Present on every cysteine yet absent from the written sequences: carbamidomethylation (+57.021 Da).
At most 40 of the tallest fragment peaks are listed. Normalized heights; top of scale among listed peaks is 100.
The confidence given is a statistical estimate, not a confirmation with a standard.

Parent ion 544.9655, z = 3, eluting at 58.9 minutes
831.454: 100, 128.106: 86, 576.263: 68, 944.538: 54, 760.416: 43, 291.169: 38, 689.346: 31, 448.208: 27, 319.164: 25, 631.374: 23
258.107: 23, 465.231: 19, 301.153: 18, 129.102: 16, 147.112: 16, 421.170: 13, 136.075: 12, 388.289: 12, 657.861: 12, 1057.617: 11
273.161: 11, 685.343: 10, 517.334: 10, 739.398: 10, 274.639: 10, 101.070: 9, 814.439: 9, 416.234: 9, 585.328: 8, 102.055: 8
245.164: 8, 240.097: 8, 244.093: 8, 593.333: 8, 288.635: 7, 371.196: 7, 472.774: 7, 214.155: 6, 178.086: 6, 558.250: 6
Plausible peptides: {"[+42.0106]-LYEQILAENEKLK": "99%"}
Monoisotopic mass: 1631.8770 Da
Precursor mass error: -1.4 ppm
Backbone bonds with an ion: 11 of 12
Protein match: Protein phosphatase 1 regulatory subunit 12A (PPP1R12A, O14974)
Position in protein: 935-947
Organism: Homo sapiens
Observed mass: 1631.875 Da
Order not fixed by the main ion series: K11-L12
Interpreted peaks: 101.070 = immonium Q, 102.055 = immonium E, 128.106 = a1, 129.102 = y1-H2O, 136.075 = immonium Y, 147.112 = y1, 240.097 = int(EQ-H2O), 244.093 = int(EN), 258.107 = int(EQ), 291.169 = a2, 301.153 = b2-H2O, 319.164 = b2, 388.289 = y3, 416.234 = y7++, 421.170 = int(YEQ), 448.208 = b3, 472.774 = y8++, 517.334 = y4, 558.250 = b4-H2O, 576.263 = b4, 631.374 = y5, 657.861 = y11++, 689.346 = b5, 739.398 = y12++, 760.416 = y6, 814.439 = y7-NH3, 831.454 = y7, 944.538 = y8, 1057.617 = y9

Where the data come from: organism=Homo sapiens. Protein extracts digested with trypsin, each sample separated into about 24 fractions, analysed by nanoLC-MS/MS on LTQ Orbitrap Velos or LTQ Orbitrap Elite. Peptides were produced with trypsin as the protease. Fragmentation was carried out by HCD.